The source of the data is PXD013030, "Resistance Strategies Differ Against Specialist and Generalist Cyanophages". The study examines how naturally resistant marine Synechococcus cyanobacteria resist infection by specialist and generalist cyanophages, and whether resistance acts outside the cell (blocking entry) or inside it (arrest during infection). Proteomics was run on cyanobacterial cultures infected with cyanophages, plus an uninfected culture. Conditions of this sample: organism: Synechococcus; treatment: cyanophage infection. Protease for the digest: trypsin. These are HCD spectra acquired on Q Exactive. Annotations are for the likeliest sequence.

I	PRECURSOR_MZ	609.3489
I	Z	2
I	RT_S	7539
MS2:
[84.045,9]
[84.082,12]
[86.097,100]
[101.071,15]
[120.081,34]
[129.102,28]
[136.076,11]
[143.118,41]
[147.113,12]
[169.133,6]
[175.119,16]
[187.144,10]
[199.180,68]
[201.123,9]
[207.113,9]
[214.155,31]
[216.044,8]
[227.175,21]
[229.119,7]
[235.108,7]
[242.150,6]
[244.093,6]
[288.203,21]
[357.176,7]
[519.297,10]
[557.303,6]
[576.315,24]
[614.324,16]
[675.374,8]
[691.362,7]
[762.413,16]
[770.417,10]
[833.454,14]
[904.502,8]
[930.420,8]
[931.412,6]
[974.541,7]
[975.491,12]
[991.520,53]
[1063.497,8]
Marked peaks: Q-NH3 immonium (84.045); K-NH3 immonium (84.082); L/I immonium (86.097); Q immonium (101.071); F immonium (120.081); y1-H2O (129.102); y1 (147.113); a2 (199.180); internal IS (201.123); b2 (227.175); y4 (519.297); y5 (576.315); y6 (675.374); y7 (762.413); y8 (833.454); y10 (991.520)
Likeliest peptide: LISAASVGPQFK (99%)
Mods: none | Elemental formula: C56H92N14O16 | Precursor mass error: +1.4 ppm | Matched intensity: 61% | Cleavages seen: 7 of 11 | Neutral mass: 1216.683 Da